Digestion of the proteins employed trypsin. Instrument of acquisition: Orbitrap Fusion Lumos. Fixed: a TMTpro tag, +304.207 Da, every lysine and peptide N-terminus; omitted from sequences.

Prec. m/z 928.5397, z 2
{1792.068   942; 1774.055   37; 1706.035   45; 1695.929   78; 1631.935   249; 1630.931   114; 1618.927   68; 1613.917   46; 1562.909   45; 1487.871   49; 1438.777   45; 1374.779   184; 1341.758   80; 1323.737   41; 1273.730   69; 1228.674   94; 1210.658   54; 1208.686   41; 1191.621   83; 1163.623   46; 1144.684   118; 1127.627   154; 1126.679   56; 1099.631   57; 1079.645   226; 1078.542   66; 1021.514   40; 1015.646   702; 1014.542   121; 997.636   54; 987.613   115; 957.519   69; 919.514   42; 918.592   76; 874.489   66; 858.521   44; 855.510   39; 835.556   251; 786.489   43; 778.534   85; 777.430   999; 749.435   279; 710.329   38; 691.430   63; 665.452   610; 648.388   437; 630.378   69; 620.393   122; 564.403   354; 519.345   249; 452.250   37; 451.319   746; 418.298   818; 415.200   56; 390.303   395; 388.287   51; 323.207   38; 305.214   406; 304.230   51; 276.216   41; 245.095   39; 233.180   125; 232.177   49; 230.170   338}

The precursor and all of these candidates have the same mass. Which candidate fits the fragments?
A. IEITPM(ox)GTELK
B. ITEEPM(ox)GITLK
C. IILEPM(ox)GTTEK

B (ITEEPM(ox)GITLK). Tally of matched b and y ions: 6 for A, 16 for B and 3 for C.

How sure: 99%
Fragment annotation: internal-PM(ox) 245.095, tag ion 305.214, a1 390.303, internal-PM(ox)GI 415.200, b1 418.298, y1 451.319, b2 519.345, y2 564.403, a3 620.393, b3-H2O 630.378, b3 648.388, y3 665.452, a4 749.435, b4 777.430, y4 778.534, y5 835.556, b5 874.489, y6-CH4SO 918.592, b6-CH4SO 957.519, b7-CH4SO 1014.542, y7-CH4SO 1015.646, b6 1021.514, b7 1078.542, y7 1079.645, b8-CH4SO 1127.627, y8-CH4SO 1144.684, a8 1163.623, b8 1191.621, y8 1208.686, b9-CH4SO 1228.674, y9-CH4SO 1273.730, b10-CH4SO 1341.758, y10-CH4SO 1374.779, y10 1438.777